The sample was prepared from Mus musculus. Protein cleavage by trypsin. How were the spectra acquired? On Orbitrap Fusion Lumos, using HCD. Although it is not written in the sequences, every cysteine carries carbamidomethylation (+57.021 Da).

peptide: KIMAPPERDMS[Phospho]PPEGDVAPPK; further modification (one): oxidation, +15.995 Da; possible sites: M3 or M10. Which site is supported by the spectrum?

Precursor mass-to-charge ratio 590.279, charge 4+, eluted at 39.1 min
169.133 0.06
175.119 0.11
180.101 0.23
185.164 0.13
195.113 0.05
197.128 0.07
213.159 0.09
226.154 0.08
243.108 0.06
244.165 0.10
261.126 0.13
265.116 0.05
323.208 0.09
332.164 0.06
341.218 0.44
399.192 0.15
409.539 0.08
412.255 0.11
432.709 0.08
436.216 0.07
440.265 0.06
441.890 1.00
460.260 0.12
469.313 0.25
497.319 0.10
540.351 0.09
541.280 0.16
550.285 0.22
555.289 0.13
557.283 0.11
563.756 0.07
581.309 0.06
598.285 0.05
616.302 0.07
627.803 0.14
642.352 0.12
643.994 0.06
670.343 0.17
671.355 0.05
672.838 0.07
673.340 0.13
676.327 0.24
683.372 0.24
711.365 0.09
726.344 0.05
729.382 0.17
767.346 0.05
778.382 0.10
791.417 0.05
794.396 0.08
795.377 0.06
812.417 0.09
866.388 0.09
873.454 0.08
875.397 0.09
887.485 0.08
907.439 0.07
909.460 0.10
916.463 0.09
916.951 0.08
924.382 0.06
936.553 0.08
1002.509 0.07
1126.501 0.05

The site is M3: KIM[Oxidation]APPERDMS[Phospho]PPEGDVAPPK. Compatible with b(3)²⁺ at 195.113 and b(4) at 460.260: M3. Not compatible: M10.

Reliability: 0.95
Fragment matches:
* 195.11 = b(3)²⁺
* 226.15 = y(2)-H2O
* 244.17 = y(2)
* 323.21 = y(3)-H2O
* 332.16 = internal IM[Oxidation]A
* 341.22 = y(3)
* 412.26 = y(4)
* 460.26 = b(4)
* 627.80 = b(11)-H3PO4²⁺
* 676.33 = b(12)-H3PO4²⁺
* 683.37 = y(7)
* 794.40 = y(8)-H2O
* 795.38 = y(8)-NH3
* 812.42 = y(8)
* 875.40 = b(16)-H3PO4²⁺
* 909.46 = y(9)
* 924.38 = b(16)²⁺